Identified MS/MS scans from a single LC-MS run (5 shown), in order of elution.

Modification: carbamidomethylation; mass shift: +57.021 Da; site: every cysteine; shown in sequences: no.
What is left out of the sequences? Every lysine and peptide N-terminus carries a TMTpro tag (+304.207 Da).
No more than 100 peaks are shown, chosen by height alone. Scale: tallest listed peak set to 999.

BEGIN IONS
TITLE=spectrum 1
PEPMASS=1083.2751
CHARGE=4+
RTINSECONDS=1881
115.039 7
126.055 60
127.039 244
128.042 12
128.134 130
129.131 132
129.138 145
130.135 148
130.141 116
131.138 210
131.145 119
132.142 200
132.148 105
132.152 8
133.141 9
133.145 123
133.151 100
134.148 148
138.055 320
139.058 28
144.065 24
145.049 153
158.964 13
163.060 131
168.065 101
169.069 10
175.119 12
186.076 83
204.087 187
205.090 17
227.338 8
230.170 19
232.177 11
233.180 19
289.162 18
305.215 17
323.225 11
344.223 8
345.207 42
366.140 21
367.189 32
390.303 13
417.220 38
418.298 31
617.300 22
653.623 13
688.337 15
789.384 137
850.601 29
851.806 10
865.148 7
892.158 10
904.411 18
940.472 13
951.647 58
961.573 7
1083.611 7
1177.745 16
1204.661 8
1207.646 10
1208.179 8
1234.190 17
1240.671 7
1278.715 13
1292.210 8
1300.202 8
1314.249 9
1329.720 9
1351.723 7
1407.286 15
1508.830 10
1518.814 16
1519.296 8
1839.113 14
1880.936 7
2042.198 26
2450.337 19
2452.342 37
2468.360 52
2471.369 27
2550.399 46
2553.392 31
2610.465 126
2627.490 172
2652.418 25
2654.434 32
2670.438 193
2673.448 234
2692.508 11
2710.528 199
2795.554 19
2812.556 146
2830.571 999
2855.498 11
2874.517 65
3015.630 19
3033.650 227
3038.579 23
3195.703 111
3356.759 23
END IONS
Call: IKTPEKN(+1702.58)DTAAEQGGR
Reliability: 90%
Formula: C158[13C]21H300N28[15N]6O86 | Matched intensity: 65% | Bonds covered: 11 of 15 | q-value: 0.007 | Protein match: Integrin subunit alpha V (Itgav, F1LZX9)
Fragment matches: [(128.134, "reporter ion"), (129.131, "reporter ion"), (129.138, "reporter ion"), (130.135, "reporter ion"), (130.141, "reporter ion"), (131.138, "reporter ion"), (131.145, "reporter ion"), (132.142, "reporter ion"), (132.148, "reporter ion"), (132.152, "reporter ion"), (133.141, "reporter ion"), (133.145, "reporter ion"), (133.151, "reporter ion"), (134.148, "reporter ion"), (138.055, "oxonium HexNAc fragment"), (139.058, "oxonium HexNAc fragment isotope"), (144.065, "oxonium HexNAc fragment"), (168.065, "oxonium HexNAc-2H2O"), (169.069, "oxonium HexNAc-2H2O isotope"), (175.119, "y(1)"), (186.076, "oxonium HexNAc-H2O"), (204.087, "oxonium HexNAc"), (205.090, "oxonium HexNAc isotope"), (289.162, "y(3)"), (305.215, "intact tag"), (366.140, "oxonium HexHexNAc"), (390.303, "a(1)"), (417.220, "y(4)"), (418.298, "b(1)"), (617.300, "y(6)"), (688.337, "y(7)"), (789.384, "y(8)"), (850.601, "b(2)"), (904.411, "y(9)"), (951.647, "b(3)"), (1177.745, "b(5)"), (1839.113, "b(8)"), (2627.490, "Y0"), (2830.571, "Y1"), (3033.650, "Y2"), (3195.703, "Y3")]

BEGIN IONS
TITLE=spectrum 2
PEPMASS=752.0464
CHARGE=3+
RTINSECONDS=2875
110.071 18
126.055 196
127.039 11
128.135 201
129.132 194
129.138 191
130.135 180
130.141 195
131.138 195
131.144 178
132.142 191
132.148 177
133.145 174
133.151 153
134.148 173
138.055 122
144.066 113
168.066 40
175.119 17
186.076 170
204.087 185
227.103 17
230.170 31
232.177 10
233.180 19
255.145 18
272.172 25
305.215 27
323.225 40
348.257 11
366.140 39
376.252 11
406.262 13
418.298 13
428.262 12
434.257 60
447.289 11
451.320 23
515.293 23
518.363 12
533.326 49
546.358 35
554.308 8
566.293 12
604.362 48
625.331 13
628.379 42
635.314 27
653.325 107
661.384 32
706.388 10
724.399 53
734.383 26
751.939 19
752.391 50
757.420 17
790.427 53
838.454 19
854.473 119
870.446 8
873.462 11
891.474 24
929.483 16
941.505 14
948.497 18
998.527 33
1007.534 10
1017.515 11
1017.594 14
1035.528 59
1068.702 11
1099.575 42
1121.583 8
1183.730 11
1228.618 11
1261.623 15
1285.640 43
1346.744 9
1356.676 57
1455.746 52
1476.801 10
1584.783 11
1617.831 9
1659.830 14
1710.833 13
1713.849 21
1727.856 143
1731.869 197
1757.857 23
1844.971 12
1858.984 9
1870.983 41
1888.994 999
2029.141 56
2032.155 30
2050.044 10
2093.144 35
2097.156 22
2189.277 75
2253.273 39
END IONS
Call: EVAGETGSPELSGVPR and O-linked sugar of composition HexNAc1Hex1 (+365.132 Da), position not fixed by the fragments
Reliability: 90%
Fragment matches: [(128.135, "reporter ion"), (129.132, "reporter ion"), (129.138, "reporter ion"), (130.135, "reporter ion"), (130.141, "reporter ion"), (131.138, "reporter ion"), (131.144, "reporter ion"), (132.142, "reporter ion"), (132.148, "reporter ion"), (133.145, "reporter ion"), (133.151, "reporter ion"), (134.148, "reporter ion"), (138.055, "oxonium HexNAc fragment"), (144.066, "oxonium HexNAc fragment"), (168.066, "oxonium HexNAc-2H2O"), (175.119, "y(1)"), (186.076, "oxonium HexNAc-H2O"), (204.087, "oxonium HexNAc"), (227.103, "internal PE"), (255.145, "y(2)-NH3"), (272.172, "y(2)"), (305.215, "intact tag"), (366.140, "oxonium HexHexNAc"), (406.262, "a(1)"), (428.262, "y(4)"), (434.257, "b(1)"), (515.293, "y(5)"), (533.326, "b(2)"), (604.362, "b(3)"), (628.379, "y(6)"), (661.384, "b(4)"), (757.420, "y(7)"), (790.427, "b(5)"), (854.473, "y(8)"), (873.462, "b(6)-H2O"), (891.474, "b(6)"), (941.505, "y(9)"), (948.497, "b(7)"), (998.527, "y(10)"), (1007.534, "a(8)"), (1017.515, "b(8)-H2O"), (1035.528, "b(8)"), (1099.575, "y(11)"), (1228.618, "y(12)"), (1261.623, "b(10)"), (1285.640, "y(13)"), (1356.676, "y(14)"), (1455.746, "y(15)"), (1888.994, "Y0")]

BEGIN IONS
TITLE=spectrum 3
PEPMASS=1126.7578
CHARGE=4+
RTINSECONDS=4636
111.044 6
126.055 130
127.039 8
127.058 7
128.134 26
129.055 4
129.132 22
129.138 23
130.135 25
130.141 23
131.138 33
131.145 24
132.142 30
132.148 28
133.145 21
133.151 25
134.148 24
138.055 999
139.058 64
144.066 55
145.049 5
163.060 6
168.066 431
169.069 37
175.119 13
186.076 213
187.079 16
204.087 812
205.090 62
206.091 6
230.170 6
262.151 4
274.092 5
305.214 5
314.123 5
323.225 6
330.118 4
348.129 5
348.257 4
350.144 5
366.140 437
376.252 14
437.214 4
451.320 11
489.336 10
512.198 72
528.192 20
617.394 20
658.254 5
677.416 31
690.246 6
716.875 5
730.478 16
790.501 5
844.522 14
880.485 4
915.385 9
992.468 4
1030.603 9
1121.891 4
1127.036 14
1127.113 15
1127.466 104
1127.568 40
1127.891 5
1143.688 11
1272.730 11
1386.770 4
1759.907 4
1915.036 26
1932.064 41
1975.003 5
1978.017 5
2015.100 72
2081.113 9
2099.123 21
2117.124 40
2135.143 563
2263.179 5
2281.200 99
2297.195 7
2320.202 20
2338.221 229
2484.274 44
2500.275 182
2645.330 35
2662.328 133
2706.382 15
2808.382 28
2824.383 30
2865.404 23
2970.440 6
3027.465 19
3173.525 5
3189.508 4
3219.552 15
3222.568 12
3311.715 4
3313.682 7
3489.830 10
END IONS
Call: ALQLNWLENGNLSR with an N-glycan of about 2571 Da, composition not settled, taking the precursor as the M+1 isotope peak
Reliability: 90%
Fragment matches: [(128.134, "reporter ion"), (129.132, "reporter ion"), (129.138, "reporter ion"), (130.135, "reporter ion"), (130.141, "reporter ion"), (131.138, "reporter ion"), (131.145, "reporter ion"), (132.142, "reporter ion"), (132.148, "reporter ion"), (133.145, "reporter ion"), (133.151, "reporter ion"), (134.148, "reporter ion"), (138.055, "oxonium HexNAc fragment"), (139.058, "oxonium HexNAc fragment isotope"), (144.066, "oxonium HexNAc fragment"), (168.066, "oxonium HexNAc-2H2O"), (169.069, "oxonium HexNAc-2H2O isotope"), (175.119, "y(1)"), (186.076, "oxonium HexNAc-H2O"), (187.079, "oxonium HexNAc-H2O isotope"), (204.087, "oxonium HexNAc"), (205.090, "oxonium HexNAc isotope"), (206.091, "oxonium HexNAc 2nd isotope"), (305.214, "intact tag"), (366.140, "oxonium HexHexNAc"), (376.252, "b(1)"), (489.336, "b(2)"), (512.198, "oxonium HexHexNAcFuc"), (528.192, "oxonium Hex2HexNAc"), (617.394, "b(3)"), (730.478, "b(4)"), (844.522, "b(5)"), (1143.688, "b(7)"), (1272.730, "b(8)"), (1932.064, "Y0"), (2135.143, "Y1"), (2281.200, "Y1+Fuc"), (2338.221, "Y2"), (2484.274, "Y2+Fuc"), (2500.275, "Y3"), (2662.328, "Y4"), (2824.383, "Y5")]

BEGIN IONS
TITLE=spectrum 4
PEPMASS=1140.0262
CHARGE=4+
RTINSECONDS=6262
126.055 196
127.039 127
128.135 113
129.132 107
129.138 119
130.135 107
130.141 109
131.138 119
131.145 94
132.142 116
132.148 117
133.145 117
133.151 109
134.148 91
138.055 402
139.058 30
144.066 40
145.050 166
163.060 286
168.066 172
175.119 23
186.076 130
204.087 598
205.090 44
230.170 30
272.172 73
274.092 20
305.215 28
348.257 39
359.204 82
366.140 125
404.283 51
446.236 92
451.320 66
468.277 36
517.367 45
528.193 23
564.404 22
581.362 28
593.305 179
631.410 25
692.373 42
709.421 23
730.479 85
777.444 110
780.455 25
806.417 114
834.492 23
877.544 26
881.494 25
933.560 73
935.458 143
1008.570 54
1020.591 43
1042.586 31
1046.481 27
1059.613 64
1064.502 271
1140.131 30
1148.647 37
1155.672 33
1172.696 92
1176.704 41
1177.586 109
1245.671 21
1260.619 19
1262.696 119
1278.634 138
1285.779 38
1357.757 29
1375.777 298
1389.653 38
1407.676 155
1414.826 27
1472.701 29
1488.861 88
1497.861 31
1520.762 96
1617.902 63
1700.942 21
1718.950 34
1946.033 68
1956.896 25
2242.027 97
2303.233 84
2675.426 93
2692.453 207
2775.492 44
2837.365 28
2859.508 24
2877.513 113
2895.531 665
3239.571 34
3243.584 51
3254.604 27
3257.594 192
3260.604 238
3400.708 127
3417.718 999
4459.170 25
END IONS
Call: VLN(+1864.63)VSQNLLETLEENVFSSPR
Reliability: 90%
Formula: C182[13C]7H311N31[15N]2O94 | Matched intensity: 56% | Bonds covered: 18 of 20 | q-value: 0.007 | Protein match: Leucine rich repeat and Ig domain containing 2 (Lingo2, M0R752)
Fragment matches: [(128.135, "reporter ion"), (129.132, "reporter ion"), (129.138, "reporter ion"), (130.135, "reporter ion"), (130.141, "reporter ion"), (131.138, "reporter ion"), (131.145, "reporter ion"), (132.142, "reporter ion"), (132.148, "reporter ion"), (133.145, "reporter ion"), (133.151, "reporter ion"), (134.148, "reporter ion"), (138.055, "oxonium HexNAc fragment"), (139.058, "oxonium HexNAc fragment isotope"), (144.066, "oxonium HexNAc fragment"), (168.066, "oxonium HexNAc-2H2O"), (175.119, "y(1)"), (186.076, "oxonium HexNAc-H2O"), (204.087, "oxonium HexNAc"), (205.090, "oxonium HexNAc isotope"), (272.172, "y(2)"), (305.215, "intact tag"), (359.204, "y(3)"), (366.140, "oxonium HexHexNAc"), (404.283, "b(1)"), (446.236, "y(4)"), (517.367, "b(2)"), (528.193, "oxonium Hex2HexNAc"), (593.305, "y(5)"), (631.410, "b(3)"), (692.373, "y(6)"), (730.479, "b(4)"), (806.417, "y(7)"), (935.458, "y(8)"), (1042.586, "b(7)-NH3"), (1059.613, "b(7)"), (1064.502, "y(9)"), (1155.672, "b(8)-NH3"), (1172.696, "b(8)"), (1177.586, "y(10)"), (1260.619, "y(11)-H2O"), (1278.634, "y(11)"), (1285.779, "b(9)"), (1407.676, "y(12)"), (1414.826, "b(10)"), (1497.861, "b(11)-H2O"), (1520.762, "y(13)"), (2692.453, "Y0"), (2895.531, "Y1")]

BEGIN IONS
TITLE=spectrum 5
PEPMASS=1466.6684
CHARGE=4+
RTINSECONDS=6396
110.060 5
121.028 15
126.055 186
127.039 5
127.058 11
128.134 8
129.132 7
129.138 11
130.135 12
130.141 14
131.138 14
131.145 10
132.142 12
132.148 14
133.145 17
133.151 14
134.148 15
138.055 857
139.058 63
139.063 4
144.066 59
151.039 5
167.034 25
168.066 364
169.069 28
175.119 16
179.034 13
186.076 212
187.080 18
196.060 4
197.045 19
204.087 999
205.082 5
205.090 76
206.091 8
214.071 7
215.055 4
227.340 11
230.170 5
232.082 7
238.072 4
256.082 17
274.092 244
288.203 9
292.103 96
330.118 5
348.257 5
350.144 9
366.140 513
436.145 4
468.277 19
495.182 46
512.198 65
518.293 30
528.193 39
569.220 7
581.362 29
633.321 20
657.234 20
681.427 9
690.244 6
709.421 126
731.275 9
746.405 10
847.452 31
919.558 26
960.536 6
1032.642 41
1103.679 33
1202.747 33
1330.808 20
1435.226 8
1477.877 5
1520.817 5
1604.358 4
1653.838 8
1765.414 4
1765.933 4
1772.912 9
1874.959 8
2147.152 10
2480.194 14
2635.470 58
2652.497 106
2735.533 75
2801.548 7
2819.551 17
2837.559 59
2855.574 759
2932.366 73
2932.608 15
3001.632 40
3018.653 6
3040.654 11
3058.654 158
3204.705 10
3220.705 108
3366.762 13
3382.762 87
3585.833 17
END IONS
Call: YLQPLLAVQFTN(+3210.14)LTLDTEIR at M+1
Reliability: 90%
Formula: C239[13C]7H398N36[15N]2O123 | Matched intensity: 86% | Bonds covered: 12 of 19 | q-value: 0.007 | Protein match: Sodium/potassium-transporting ATPase subunit beta-1 (Atp1b1, P07340)
Fragment matches: [(128.134, "reporter ion"), (129.132, "reporter ion"), (129.138, "reporter ion"), (130.135, "reporter ion"), (130.141, "reporter ion"), (131.138, "reporter ion"), (131.145, "reporter ion"), (132.142, "reporter ion"), (132.148, "reporter ion"), (133.145, "reporter ion"), (133.151, "reporter ion"), (134.148, "reporter ion"), (138.055, "oxonium HexNAc fragment"), (139.058, "oxonium HexNAc fragment isotope"), (144.066, "oxonium HexNAc fragment"), (168.066, "oxonium HexNAc-2H2O"), (169.069, "oxonium HexNAc-2H2O isotope"), (175.119, "y(1)"), (186.076, "oxonium HexNAc-H2O"), (187.080, "oxonium HexNAc-H2O isotope"), (204.087, "oxonium HexNAc"), (205.090, "oxonium HexNAc isotope"), (206.091, "oxonium HexNAc 2nd isotope"), (274.092, "oxonium NeuAc-H2O"), (292.103, "oxonium NeuAc"), (366.140, "oxonium HexHexNAc"), (468.277, "b(1)"), (512.198, "oxonium HexHexNAcFuc"), (518.293, "y(4)"), (528.193, "oxonium Hex2HexNAc"), (581.362, "b(2)"), (633.321, "y(5)"), (657.234, "oxonium HexHexNAcNeuAc"), (709.421, "b(3)"), (847.452, "y(7)"), (919.558, "b(5)"), (1032.642, "b(6)"), (1103.679, "b(7)"), (1202.747, "b(8)"), (1330.808, "b(9)"), (2652.497, "Y0"), (2855.574, "Y1"), (3001.632, "Y1+Fuc"), (3058.654, "Y2"), (3220.705, "Y3"), (3382.762, "Y4")]

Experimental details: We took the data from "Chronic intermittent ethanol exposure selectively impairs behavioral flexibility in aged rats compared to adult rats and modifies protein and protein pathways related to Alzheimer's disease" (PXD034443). The material is from Rattus norvegicus. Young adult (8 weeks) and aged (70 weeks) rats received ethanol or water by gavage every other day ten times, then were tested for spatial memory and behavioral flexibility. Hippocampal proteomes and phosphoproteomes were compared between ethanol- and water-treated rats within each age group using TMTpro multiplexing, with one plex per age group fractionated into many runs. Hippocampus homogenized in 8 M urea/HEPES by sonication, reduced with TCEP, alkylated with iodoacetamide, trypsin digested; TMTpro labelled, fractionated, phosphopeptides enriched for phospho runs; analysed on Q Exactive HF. Experimental condition: material: hippocampus; time: aged (70 weeks old at start); tmt mix: ethanol gavage and water gavage rats; fraction: 8. The digestion used trypsin. Mass spectrometer: Q Exactive HF.